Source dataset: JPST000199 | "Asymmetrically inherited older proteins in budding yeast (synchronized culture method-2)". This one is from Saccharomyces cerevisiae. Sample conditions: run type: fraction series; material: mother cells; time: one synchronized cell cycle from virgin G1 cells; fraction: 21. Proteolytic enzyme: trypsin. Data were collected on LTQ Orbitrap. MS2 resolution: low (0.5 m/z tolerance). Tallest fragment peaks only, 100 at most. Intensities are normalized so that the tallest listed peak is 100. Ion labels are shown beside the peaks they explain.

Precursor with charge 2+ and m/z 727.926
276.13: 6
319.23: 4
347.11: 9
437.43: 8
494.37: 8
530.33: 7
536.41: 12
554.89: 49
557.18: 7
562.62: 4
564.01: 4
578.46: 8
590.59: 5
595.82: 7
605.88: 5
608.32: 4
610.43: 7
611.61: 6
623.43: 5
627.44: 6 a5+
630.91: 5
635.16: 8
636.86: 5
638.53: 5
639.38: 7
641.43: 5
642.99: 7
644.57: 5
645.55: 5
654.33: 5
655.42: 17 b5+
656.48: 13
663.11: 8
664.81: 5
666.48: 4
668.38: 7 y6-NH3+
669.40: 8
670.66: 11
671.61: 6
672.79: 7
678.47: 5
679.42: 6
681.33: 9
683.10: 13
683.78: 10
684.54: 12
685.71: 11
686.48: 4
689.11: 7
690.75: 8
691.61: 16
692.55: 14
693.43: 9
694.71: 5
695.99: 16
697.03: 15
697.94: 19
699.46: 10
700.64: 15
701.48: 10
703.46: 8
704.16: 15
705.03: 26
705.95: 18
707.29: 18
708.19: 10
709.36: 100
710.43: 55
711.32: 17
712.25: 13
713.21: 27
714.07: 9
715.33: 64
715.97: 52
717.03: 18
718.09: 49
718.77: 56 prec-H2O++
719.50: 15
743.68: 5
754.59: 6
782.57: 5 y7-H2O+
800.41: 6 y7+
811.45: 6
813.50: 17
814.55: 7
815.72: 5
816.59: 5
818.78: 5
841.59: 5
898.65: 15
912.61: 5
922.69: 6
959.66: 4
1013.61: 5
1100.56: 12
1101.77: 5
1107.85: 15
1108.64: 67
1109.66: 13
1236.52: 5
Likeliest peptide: HQIYLDQLILAK
Assignment confidence: very low